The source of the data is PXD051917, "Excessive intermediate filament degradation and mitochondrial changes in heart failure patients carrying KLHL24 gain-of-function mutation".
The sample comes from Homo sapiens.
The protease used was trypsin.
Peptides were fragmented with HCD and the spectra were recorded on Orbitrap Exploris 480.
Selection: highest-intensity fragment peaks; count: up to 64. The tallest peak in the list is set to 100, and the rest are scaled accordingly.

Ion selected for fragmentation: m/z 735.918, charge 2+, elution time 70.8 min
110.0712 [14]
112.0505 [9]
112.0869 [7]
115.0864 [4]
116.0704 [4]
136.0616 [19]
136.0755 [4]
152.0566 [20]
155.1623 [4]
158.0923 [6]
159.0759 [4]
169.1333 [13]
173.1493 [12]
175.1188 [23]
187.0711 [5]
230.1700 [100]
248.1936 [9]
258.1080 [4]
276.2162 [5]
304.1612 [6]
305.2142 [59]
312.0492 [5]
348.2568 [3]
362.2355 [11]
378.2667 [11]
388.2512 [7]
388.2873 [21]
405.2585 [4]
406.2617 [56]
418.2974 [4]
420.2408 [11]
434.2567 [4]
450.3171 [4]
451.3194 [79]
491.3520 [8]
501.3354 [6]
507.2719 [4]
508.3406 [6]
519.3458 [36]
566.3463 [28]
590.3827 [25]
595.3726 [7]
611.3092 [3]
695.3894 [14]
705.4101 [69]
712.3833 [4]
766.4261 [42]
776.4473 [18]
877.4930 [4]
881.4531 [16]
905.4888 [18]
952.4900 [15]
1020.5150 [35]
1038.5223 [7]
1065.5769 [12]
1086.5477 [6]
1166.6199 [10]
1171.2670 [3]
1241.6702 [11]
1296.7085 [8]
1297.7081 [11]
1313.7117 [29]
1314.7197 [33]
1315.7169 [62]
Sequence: [TMTpro]-TLADAEDK[TMTpro], high, 99%
Modified residues: a TMTpro tag on the N-terminus and a TMTpro tag on K8
Calculated mass: 1469.8223 Da
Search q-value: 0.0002
Source protein: Poly(A) RNA polymerase, mitochondrial (MTPAP, Q9NVV4)
Measured neutral mass: 1469.821 Da
Annotated peaks:
  451.3194 y1
  566.3463 y2
  695.3894 y3
  766.4261 y4
  881.4531 y5
  952.4900 y6
  1065.5769 y7
  406.2617 b1
  519.3458 b2
  590.3827 b3
  705.4101 b4
  776.4473 b5
  905.4888 b6
  1020.5150 b7
  501.3354 b2-H2O
  378.2667 a1
  491.3520 a2
  877.4930 a6
  159.0759 int AD-CO
  187.0711 int AD
  258.1080 int ADA
  305.2142 whole tag